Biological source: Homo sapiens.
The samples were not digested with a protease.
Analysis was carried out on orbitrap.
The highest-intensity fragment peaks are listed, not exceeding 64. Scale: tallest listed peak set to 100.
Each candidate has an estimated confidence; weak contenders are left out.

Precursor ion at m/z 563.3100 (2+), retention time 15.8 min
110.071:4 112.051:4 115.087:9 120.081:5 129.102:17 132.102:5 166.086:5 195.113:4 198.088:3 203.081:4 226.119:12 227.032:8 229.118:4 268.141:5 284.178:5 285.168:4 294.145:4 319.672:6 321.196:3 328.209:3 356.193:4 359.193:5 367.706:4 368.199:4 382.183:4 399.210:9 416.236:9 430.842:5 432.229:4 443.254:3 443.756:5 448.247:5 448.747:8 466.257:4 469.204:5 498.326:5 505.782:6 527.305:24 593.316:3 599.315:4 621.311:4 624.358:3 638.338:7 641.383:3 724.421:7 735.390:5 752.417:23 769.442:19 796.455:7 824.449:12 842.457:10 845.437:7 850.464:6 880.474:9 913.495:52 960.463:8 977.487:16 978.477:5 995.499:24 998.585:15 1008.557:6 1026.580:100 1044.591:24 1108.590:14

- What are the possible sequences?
  QRNKPQQNL
Match confidence: almost certain

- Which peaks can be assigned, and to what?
  y1 at 132.102, y2-NH3 at 229.118, b2-NH3 at 268.141, b2 at 285.168, y3-H2O at 356.193, b6-H2O(2+) at 367.706, b6-NH3(2+) at 368.199, b3-NH3 at 382.183, b3 at 399.210, b7-NH3(2+) at 432.229, b4 at 527.305, y5 at 599.315, b5 at 624.358, a6 at 724.421, b6-NH3 at 735.390, b6 at 752.417, b7 at 880.474, b8-NH3 at 977.487

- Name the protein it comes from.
  PHD finger protein 3 (PHF3, Q92576), residues 1409 to 1417.